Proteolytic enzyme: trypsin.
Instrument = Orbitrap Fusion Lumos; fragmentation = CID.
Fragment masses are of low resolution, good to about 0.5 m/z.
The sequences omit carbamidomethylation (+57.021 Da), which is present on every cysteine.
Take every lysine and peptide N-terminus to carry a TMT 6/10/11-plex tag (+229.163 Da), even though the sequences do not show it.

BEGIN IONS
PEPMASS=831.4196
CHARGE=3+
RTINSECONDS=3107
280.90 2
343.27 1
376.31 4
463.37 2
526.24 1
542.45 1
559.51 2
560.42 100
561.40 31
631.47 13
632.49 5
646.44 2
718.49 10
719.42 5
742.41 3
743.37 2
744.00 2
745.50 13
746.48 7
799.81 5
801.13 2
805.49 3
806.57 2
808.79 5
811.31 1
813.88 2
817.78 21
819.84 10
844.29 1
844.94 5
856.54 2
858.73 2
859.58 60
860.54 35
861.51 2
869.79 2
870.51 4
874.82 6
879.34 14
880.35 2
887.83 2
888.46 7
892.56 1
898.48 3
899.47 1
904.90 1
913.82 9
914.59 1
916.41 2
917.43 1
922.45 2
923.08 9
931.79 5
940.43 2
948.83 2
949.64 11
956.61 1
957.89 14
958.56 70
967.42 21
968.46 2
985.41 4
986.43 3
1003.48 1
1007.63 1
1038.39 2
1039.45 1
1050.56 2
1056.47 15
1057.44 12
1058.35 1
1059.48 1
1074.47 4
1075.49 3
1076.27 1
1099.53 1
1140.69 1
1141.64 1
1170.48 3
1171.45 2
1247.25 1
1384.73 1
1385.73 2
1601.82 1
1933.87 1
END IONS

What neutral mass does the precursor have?
Multiplying (m/z − 1.00728) by 3 gives a neutral mass of 2491.237 Da.

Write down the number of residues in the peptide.
A total of 20 residues.

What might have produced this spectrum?
1) ISSEVNPPSDETDSSSAPSK, 99%

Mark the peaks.
280.90  y3^2
376.31  y1
560.42  y3
561.40  y3 M+1
631.47  y4
632.49  y4 M+1
646.44  b4
718.49  y5
719.42  y5 M+1
745.50  b5
746.48  b5 M+1
805.49  y6
806.57  y6 M+1
817.78  y14^2
859.58  b6
860.54  b6 M+1
874.82  y15^2
879.34  b15-18^2 or b15-17^2
931.79  b16^2
957.89  b17-18^2
967.42  b17^2
1384.73  b11